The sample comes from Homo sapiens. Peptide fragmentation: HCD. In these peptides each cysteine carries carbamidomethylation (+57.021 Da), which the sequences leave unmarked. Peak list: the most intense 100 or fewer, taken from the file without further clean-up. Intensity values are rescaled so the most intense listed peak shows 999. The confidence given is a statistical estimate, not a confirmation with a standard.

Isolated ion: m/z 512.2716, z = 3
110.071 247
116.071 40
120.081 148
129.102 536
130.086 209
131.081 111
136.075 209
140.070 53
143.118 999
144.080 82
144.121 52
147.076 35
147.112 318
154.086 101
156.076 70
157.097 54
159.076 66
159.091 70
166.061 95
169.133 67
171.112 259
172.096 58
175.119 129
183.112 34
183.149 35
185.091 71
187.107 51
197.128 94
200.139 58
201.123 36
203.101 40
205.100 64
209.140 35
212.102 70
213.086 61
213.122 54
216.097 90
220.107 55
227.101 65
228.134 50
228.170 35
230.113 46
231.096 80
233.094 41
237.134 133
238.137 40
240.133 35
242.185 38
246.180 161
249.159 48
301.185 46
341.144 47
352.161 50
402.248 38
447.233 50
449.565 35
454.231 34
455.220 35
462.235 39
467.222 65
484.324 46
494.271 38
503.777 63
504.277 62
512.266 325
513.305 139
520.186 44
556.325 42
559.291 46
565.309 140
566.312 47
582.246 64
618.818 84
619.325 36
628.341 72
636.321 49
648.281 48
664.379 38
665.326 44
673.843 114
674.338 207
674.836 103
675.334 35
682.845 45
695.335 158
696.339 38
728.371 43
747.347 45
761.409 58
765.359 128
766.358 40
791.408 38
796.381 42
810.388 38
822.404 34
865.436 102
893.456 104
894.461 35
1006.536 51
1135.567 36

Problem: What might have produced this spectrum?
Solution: AVQTELKECMVVK
Estimated confidence: firm

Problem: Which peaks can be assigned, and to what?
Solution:
- y1-H2O, 129.102
- y1-NH3, 130.086
- a2, 143.118
- a2 iso1, 144.121
- y1, 147.112
- b2, 171.112
- y2-H2O, 228.170
- y2, 246.180
- y7²⁺, 447.233
- y8²⁺, 503.777
- y8²⁺ iso1, 504.277
- precursor³⁺, 512.266
- int ECMV, 520.186
- y9-H2O²⁺, 559.291
- y10²⁺, 618.818
- y10²⁺ iso1, 619.325
- y5, 636.321
- y11-H2O²⁺, 673.843
- y11-NH3²⁺, 674.338
- y11-NH3²⁺ iso1, 674.836
- y11-NH3²⁺ iso2, 675.334
- y11²⁺, 682.845
- y6-H2O, 747.347
- y6, 765.359
- y6 iso1, 766.358
- y7, 893.456
- y7 iso1, 894.461
- y8, 1006.536
- y9, 1135.567

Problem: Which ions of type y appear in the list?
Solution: y1, y2, y5, y6, y7, y8, y9, y10 and y11.

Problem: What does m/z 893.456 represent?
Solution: m/z 893.456: y7, the last 7 residues (KECMVVK), charge 1+.

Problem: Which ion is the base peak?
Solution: It is a2 at m/z 143.118: the first 2 residues (AV), charge 1+, minus CO.

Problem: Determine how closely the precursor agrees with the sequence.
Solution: The deviation from the calculated m/z of 512.2704 is +2.3 ppm.